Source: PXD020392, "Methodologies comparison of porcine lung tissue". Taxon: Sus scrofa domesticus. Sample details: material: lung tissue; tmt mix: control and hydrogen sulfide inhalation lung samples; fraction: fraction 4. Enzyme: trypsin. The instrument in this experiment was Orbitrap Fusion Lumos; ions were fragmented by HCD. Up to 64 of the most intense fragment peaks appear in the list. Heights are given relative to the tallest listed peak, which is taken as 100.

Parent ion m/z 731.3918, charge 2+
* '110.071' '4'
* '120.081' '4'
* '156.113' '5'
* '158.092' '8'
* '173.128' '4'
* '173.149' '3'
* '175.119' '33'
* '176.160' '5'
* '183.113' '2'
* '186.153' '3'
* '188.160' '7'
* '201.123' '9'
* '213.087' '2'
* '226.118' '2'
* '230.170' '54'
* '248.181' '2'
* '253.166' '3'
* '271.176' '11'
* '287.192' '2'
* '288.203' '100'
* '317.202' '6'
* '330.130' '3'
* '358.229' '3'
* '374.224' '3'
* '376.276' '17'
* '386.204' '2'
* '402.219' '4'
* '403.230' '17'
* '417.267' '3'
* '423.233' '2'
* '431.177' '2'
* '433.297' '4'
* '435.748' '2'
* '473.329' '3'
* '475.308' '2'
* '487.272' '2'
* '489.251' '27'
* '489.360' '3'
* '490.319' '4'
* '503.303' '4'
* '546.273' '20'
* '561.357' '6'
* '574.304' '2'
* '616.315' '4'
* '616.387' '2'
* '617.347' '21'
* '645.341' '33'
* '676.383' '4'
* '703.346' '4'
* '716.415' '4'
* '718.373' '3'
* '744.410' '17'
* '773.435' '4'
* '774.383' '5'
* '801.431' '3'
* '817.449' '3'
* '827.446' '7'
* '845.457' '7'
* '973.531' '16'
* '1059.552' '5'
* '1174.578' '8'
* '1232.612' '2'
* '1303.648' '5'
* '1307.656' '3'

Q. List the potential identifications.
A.
  [+229.1629]-SGDGVVTVDDLR [0.99]

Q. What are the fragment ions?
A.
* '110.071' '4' ?
* '120.081' '4' ?
* '156.113' '5' ?
* '158.092' '8' y1-NH3
* '173.128' '4' internal-VT-CO
* '173.149' '3' ?
* '175.119' '33' y1
* '176.160' '5' ?
* '183.113' '2' internal-VT-H2O
* '186.153' '3' ?
* '188.160' '7' ?
* '201.123' '9' internal-VT
* '213.087' '2' ?
* '226.118' '2' ?
* '230.170' '54' whole tag
* '248.181' '2' ?
* '253.166' '3' ?
* '271.176' '11' y2-NH3
* '287.192' '2' ?
* '288.203' '100' y2
* '317.202' '6' b1
* '330.130' '3' internal-VDD
* '358.229' '3' ?
* '374.224' '3' b2
* '376.276' '17' ?
* '386.204' '2' y3-NH3
* '402.219' '4' ?
* '403.230' '17' y3
* '417.267' '3' ?
* '423.233' '2' ?
* '431.177' '2' internal-TVDD
* '433.297' '4' ?
* '435.748' '2' ?
* '473.329' '3' ?
* '475.308' '2' ?
* '487.272' '2' y9^2
* '489.251' '27' b3
* '489.360' '3' ?
* '490.319' '4' ?
* '503.303' '4' ?
* '546.273' '20' b4
* '561.357' '6' ?
* '574.304' '2' ?
* '616.315' '4' ?
* '616.387' '2' ?
* '617.347' '21' a5
* '645.341' '33' b5
* '676.383' '4' ?
* '703.346' '4' ?
* '716.415' '4' a6
* '718.373' '3' y6
* '744.410' '17' b6
* '773.435' '4' ?
* '774.383' '5' ?
* '801.431' '3' ?
* '817.449' '3' y7
* '827.446' '7' b7-H2O
* '845.457' '7' b7
* '973.531' '16' y9
* '1059.552' '5' b9
* '1174.578' '8' b10
* '1232.612' '2' ?
* '1303.648' '5' ?
* '1307.656' '3' ?
Probably co-isolated: [+229.1629]-QEESAFESPSPPDAGGK[+229.1629], 3+, precursor 731.04. Ions: 376.276: y1, 433.297: y2, 490.319: y3, 561.357: y4, 616.315: b3, 676.383: y5, 703.346: b4, 773.435: y6, 774.383: b5